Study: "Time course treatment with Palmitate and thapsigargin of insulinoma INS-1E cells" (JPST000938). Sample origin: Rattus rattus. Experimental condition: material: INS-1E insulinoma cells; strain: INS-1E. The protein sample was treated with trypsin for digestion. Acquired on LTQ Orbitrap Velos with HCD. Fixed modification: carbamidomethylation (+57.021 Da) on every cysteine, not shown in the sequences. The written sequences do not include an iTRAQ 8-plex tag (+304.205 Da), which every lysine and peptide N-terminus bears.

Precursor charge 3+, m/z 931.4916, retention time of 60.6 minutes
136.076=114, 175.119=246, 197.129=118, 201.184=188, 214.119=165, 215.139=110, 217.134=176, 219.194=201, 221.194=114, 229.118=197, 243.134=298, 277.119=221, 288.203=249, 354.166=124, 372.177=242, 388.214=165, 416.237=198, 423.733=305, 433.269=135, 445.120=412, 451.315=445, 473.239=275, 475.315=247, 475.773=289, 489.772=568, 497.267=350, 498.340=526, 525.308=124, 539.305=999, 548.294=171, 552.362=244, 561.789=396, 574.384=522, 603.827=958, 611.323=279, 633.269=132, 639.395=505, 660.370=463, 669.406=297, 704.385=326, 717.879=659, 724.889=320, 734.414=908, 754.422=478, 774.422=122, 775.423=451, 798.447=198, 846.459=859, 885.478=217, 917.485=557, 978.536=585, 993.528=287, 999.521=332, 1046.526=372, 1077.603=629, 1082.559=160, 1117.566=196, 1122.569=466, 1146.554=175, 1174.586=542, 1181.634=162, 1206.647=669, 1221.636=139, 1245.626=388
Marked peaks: none made
Likeliest peptide: unknown
Observed mass: 2791.453 Da